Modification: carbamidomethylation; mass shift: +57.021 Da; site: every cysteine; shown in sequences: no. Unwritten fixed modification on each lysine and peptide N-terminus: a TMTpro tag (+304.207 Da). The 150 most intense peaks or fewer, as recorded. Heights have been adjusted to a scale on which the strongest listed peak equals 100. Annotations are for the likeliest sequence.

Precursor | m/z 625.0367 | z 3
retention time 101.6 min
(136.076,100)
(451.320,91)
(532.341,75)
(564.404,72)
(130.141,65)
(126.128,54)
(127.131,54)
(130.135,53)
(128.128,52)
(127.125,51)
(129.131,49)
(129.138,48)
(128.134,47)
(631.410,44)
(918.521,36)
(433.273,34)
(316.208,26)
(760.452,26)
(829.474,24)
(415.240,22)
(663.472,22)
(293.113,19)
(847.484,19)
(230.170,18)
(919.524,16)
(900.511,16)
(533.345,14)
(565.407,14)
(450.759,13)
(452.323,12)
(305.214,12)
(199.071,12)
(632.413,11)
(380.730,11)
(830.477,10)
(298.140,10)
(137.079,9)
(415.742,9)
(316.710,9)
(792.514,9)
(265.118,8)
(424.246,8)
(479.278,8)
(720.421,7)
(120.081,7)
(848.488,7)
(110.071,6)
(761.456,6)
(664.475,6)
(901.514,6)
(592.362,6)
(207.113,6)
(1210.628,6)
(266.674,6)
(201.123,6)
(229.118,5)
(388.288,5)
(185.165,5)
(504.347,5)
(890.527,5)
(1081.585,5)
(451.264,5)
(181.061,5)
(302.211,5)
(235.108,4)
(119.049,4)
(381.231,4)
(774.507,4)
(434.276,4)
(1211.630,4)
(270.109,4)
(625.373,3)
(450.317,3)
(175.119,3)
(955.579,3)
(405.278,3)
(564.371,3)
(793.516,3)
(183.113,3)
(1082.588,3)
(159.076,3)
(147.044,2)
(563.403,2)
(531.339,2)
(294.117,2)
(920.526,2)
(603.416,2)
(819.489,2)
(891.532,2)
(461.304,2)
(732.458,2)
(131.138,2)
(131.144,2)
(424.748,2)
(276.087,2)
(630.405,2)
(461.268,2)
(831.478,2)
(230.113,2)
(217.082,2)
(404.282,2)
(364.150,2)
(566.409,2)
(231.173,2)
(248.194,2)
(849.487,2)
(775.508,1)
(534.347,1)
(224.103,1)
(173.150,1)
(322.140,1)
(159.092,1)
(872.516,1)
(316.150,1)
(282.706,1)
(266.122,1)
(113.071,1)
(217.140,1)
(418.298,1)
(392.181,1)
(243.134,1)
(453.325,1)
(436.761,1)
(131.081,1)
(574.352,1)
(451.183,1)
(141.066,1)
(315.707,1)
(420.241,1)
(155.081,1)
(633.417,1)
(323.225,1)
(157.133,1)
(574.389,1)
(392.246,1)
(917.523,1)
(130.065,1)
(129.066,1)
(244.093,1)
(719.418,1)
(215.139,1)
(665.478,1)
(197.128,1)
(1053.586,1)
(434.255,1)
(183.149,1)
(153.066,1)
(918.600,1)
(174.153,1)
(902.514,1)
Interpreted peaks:
136.076 → immonium Y
451.320 → y1
532.341 → b2
564.404 → y2
130.141 → reporter ion
126.128 → reporter ion
127.131 → reporter ion
130.135 → reporter ion
128.128 → reporter ion
127.125 → reporter ion
129.131 → reporter ion
129.138 → reporter ion
128.134 → reporter ion
631.410 → b3
918.521 → b6
433.273 → b1
760.452 → b4
829.474 → b5-H2O
663.472 → y3
293.113 → int YE
847.484 → b5
919.524 → b6+i
900.511 → b6-H2O
533.345 → b2+i
565.407 → y2+i
452.323 → y1+i
305.214 → whole tag
199.071 → int ES-H2O
632.413 → b3+i
830.477 → b5-H2O+i
298.140 → int VES-H2O
137.079 → immonium Y+i
792.514 → y4
265.118 → int YE-CO
848.488 → b5+i
761.456 → b4+i
664.475 → y3+i
901.514 → b6-H2O+i
207.113 → int AY-CO
1210.628 → b8
201.123 → int VE-CO
229.118 → int VE
504.347 → a2
890.527 → a6
1081.585 → b7
235.108 → int AY
774.507 → y4-H2O
434.276 → b1+i
1211.630 → b8+i
955.579 → y5
405.278 → a1
793.516 → y4+i
1082.588 → b7+i
159.076 → int SA
294.117 → int YE+i
920.526 → b6+2i
603.416 → a3
819.489 → a5
891.532 → a6+i
732.458 → a4
131.138 → reporter ion
131.144 → reporter ion
831.478 → b5-H2O+2i
217.082 → int ES
364.150 → int AYE
566.409 → y2+2i
849.487 → b5+2i
775.508 → y4-H2O+i
534.347 → b2+2i
322.140 → int SAY
316.150 → int VES
282.706 → y2(2+)
266.122 → int YE-CO+i
392.181 → int YEV
453.325 → y1+2i
131.081 → int SA-CO
451.183 → int ESAY
141.066 → int SA-H2O
633.417 → b3+2i
665.478 → y3+2i
1053.586 → a7
902.514 → b6-H2O+2i
What it could be:
#1 QVVESAYEVIK - confident, 99%
Mods: only the fixed ones; Formula: C73[13C]14H143N15[15N]4O25; Mass error: +1.6 ppm; Bond coverage: 10 of 10; Measured neutral mass: 1872.088 Da

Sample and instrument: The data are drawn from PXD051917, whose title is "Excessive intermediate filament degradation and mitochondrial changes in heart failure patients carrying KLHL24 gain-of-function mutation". Species: Homo sapiens. Enzymatic digestion was performed using trypsin. Acquisition: HCD on Orbitrap Exploris 480.